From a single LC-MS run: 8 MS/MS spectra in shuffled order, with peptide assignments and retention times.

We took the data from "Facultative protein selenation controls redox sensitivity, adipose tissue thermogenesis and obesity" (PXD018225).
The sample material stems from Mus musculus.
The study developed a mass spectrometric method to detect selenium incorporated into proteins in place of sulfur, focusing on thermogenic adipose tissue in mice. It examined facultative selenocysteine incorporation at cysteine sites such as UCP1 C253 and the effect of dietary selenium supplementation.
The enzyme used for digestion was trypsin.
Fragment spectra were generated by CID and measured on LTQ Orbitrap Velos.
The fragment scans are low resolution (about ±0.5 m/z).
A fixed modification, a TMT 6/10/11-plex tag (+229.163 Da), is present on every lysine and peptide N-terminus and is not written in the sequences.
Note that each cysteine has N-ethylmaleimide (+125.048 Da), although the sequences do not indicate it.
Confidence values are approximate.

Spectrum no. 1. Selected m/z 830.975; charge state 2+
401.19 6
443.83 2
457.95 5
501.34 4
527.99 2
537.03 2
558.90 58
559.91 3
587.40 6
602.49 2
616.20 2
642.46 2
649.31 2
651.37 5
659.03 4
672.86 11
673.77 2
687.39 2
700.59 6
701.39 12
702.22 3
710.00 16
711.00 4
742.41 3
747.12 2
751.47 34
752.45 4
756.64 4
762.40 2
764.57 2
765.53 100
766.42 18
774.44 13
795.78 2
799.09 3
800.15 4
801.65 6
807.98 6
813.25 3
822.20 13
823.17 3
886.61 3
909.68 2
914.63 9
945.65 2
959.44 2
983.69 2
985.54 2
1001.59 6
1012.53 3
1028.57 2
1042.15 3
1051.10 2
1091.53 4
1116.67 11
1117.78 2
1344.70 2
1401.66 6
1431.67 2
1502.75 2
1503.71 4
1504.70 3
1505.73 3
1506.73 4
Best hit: KITISDCGQL - 0.99
Assigned peaks: b1 587.40 | b2 700.59 | b3 801.65 | b4 914.63 | b5 1001.59 | b6 1116.67 | b6^2 558.90 | b7 1344.70 | b7^2 672.86 | b8 1401.66 | b8^2 701.39 | b9^2 765.53 | b5-H2O 983.69 | a4 886.61 | precursor-H2O^2 822.20 | b6+i 1117.78
Elution time: 56.5 minutes

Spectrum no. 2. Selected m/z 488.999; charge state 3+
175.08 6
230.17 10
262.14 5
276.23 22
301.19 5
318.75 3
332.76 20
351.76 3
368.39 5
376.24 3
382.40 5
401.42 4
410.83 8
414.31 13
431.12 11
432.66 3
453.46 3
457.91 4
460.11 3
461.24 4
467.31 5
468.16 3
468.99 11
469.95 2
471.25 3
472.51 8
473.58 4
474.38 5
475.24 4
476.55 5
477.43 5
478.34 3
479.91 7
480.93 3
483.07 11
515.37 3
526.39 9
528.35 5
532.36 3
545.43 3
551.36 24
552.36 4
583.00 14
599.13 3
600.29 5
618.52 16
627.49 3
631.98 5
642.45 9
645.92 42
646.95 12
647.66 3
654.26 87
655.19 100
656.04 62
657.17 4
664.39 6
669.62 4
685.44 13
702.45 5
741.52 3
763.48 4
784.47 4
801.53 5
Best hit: ALHLVGLKR - 0.99
Assigned peaks: y1 175.08 | y2 532.36 | y4 702.45 | y4^2 351.76 | y5 801.53 | y6^2 457.91 | y7^2 526.39 | y8^2 583.00 | b1 301.19 | b2 414.31 | b3 551.36 | b3^2 276.23 | b4 664.39 | b4^2 332.76 | b5 763.48 | b6^2 410.83 | b7^2 467.31 | b8^2 645.92 | b8^3 431.12 | y2-NH3 515.37 | y3-H2O 627.49 | y4-NH3 685.44 | precursor-H2O^3 483.07 | b3+i 552.36
Elution time: 23.2 minutes

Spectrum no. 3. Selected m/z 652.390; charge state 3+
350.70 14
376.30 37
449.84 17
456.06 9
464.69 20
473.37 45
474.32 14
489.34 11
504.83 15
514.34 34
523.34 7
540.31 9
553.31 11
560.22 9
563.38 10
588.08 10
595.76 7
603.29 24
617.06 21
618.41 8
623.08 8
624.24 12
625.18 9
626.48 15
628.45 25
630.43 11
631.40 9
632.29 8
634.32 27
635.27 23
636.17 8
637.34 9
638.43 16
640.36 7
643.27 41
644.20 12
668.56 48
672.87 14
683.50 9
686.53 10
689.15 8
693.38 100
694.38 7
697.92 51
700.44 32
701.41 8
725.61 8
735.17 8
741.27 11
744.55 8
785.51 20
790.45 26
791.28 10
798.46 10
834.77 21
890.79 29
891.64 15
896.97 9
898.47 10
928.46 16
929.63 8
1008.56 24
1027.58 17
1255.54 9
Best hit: VPFLVLECPNLK - 0.99
Assigned peaks: y1 376.30 | y2 489.34 | y3 603.29 | y4 700.44 | y4^2 350.70 | y5 928.46 | y5^2 464.69 | b4 686.53 | b5 785.51 | b6 898.47 | b6^2 449.84 | b7 1027.58 | b7^2 514.34 | b8^2 628.45 | b11^2 790.45 | y8-H2O^2 626.48 | y4+i 701.41 | y5+i 929.63
Elution time: 136.8 minutes

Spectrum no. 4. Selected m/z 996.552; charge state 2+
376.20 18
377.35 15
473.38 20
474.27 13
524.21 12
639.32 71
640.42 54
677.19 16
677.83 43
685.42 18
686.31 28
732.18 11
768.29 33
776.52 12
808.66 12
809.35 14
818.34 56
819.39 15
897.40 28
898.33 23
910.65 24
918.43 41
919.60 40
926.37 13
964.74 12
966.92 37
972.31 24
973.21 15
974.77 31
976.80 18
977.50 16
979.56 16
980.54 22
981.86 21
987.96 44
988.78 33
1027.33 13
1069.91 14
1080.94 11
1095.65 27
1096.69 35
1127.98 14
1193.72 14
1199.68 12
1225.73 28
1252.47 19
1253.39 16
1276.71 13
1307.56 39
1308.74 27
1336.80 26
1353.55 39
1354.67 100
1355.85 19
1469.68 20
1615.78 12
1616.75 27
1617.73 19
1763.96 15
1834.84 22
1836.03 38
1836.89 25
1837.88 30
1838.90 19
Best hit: FFDEESYSLLRK - 0.98
Assigned peaks: y1 376.20 | y7 1095.65 | y9 1353.55 | y9^2 677.83 | y11 1615.78 | b2 524.21 | b3 639.32 | b4 768.29 | b5 897.40 | b11 1616.75 | precursor-H2O^2 987.96 | b11+i 1617.73
Elution time: 65.2 minutes

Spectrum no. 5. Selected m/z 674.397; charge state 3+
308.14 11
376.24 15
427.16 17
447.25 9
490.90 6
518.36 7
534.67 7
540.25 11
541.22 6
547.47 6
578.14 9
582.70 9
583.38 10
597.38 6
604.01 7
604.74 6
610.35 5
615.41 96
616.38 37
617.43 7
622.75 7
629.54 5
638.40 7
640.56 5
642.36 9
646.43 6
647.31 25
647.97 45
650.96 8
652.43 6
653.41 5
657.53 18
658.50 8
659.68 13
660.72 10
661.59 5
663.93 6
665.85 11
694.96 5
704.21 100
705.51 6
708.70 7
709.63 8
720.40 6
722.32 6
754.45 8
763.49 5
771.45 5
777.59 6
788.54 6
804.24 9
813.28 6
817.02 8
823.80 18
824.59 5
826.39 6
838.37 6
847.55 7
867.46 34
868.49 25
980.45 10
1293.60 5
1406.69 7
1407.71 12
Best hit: LPEGQLPEAELPAAK - 0.99
Assigned peaks: y1 376.24 | y2 447.25 | y3 518.36 | y4 615.41 | y4^2 308.14 | y9^2 578.14 | b5 754.45 | b6 867.46 | b8^2 547.47 | b9^2 582.70 | b10 1293.60 | b10^2 647.31 | b11 1406.69 | b11^2 704.21 | b14^2 823.80 | y4-H2O 597.38 | b10-H2O^2 638.40 | b11-H2O^2 694.96 | y4+i 616.38
Elution time: 64.5 minutes

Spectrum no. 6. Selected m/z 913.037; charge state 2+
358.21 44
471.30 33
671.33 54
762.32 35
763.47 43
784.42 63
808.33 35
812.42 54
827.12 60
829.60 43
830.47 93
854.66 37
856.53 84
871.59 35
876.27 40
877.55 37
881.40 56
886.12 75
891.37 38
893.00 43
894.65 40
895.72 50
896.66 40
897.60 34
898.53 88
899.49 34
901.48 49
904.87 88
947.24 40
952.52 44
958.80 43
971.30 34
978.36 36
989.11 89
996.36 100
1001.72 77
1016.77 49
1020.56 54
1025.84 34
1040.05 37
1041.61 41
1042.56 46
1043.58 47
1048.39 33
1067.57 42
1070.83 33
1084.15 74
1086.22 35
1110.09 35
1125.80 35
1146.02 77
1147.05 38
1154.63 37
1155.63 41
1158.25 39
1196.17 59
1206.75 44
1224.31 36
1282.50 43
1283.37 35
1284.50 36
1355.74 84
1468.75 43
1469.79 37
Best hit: QLAELLVQAVQMPR - 0.99
Assigned peaks: y7 829.60 | y9 1041.61 | y10 1154.63 | b1 358.21 | b2 471.30 | b4 671.33 | b5 784.42
Elution time: 116.3 minutes

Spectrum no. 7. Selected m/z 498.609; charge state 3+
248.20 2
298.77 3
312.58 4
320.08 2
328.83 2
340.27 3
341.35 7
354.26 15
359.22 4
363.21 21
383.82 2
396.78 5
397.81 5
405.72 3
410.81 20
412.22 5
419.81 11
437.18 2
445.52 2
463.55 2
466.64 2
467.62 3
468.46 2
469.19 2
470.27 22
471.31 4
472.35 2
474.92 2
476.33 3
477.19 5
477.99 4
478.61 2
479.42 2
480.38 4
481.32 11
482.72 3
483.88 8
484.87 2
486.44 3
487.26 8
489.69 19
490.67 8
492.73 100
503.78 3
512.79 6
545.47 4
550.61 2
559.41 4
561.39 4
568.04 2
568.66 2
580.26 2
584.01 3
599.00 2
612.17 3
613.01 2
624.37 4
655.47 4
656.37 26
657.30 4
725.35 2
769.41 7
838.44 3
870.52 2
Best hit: EQHTIWPTPR - 0.99
Assigned peaks: y4 470.27 | y5 656.37 | y5^2 328.83 | y6 769.41 | y7 870.52 | b1 359.22 | b2 487.26 | b3 624.37 | b4 725.35 | b4^2 363.21 | b5 838.44 | b5^2 419.81 | b6^2 512.79 | b7^2 561.39 | b4-H2O^2 354.26 | b5-H2O^2 410.81 | precursor-H2O^3 492.73 | y4+i 471.31 | y5+i 657.30
Elution time: 17.8 minutes

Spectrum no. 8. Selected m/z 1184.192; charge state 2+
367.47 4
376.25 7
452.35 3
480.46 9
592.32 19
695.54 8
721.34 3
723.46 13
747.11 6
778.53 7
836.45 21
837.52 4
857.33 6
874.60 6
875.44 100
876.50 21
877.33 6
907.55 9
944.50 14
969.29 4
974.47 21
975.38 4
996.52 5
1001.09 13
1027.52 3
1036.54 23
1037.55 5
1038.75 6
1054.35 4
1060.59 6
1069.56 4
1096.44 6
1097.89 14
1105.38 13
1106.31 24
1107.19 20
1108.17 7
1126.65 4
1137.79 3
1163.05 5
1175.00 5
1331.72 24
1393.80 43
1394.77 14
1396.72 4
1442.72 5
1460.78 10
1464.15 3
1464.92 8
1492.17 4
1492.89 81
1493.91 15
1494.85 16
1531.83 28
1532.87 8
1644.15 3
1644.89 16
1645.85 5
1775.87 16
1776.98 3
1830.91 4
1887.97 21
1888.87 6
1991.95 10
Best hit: HLGWLAEKVPGESEK - 0.99
Assigned peaks: y1 376.25 | y3 592.32 | y4 721.34 | y5 778.53 | y6 875.44 | y7 974.47 | y8 1331.72 | y9 1460.78 | y10 1531.83 | y11 1644.89 | y12 1830.91 | y13 1887.97 | y13^2 944.50 | y14^2 1001.09 | b2 480.46 | b4 723.46 | b5 836.45 | b6 907.55 | b7 1036.54 | b8 1393.80 | b9 1492.89 | b12 1775.87 | b14 1991.95 | b14^2 996.52 | y6-H2O 857.33 | y9-H2O 1442.72 | a2 452.35 | a9 1464.92 | b5+i 837.52 | y6+i 876.50 | y7+i 975.38 | b7+i 1037.55 | b8+i 1394.77 | b9+i 1493.91 | y10+i 1532.87 | y11+i 1645.85 | b12+i 1776.98 | y13+i 1888.87
Elution time: 36.6 minutes